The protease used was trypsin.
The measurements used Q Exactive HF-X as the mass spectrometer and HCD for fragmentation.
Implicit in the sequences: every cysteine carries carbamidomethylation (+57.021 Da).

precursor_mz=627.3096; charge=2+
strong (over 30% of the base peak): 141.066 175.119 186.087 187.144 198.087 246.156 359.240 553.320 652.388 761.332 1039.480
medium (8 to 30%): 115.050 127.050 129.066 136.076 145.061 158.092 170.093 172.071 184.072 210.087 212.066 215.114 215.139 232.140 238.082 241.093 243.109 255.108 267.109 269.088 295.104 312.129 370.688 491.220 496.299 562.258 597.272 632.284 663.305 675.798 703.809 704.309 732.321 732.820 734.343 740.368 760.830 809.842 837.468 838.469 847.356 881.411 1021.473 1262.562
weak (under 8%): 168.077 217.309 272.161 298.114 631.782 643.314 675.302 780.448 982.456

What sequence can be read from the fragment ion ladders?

With m/z 627.3096 and charge 2+, the precursor has a neutral mass of 1252.605 Da.

y series, C-terminal end first, starting from the mass of water plus a proton (19.018):
y1 175.119: +156.101 = R
y2 232.140: +57.021 = G
y? 491.220: +259.080 = maybe C(+57.02) + V, or M + Q; order not shown
y? 562.258: +71.038 = A
y? 663.305: +101.047 = T
y? 734.343: +71.038 = A
y? 881.411: +147.068 = F
y? 982.456: +101.045 = T
y? 1039.480: +57.024 = G
Going from the last y ion to the whole peptide (MH+): 214.13 = maybe L/I + T; order not shown

b series, N-terminal residue first, counted from a proton (1.007):
b2 215.139: +214.132 = maybe L/I + T; order not shown
b3 272.161: +57.022 = G

These singly charged ions give only part of the sequence: [214.132]GTFATA[259.080]GR.

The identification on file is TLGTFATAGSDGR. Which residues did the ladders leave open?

214.132: TL, 214.132 by calculation
259.080: GSD, 259.080 by calculation
Whole peptide: calculated 1252.605 Da, measured 1252.605.

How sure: confident, 99%
Ions assigned: y(1)-17 at 158.092, y(1) at 175.119, a(2) at 187.144, y(2)-17 at 215.114, b(2) at 215.139, y(2) at 232.140, b(3) at 272.161, y(5) at 491.220, y(6) at 562.258, y(7) at 663.305, y(8) at 734.343, y(9) at 881.411, y(10) at 982.456, y(11)-18 at 1021.473, y(11) at 1039.480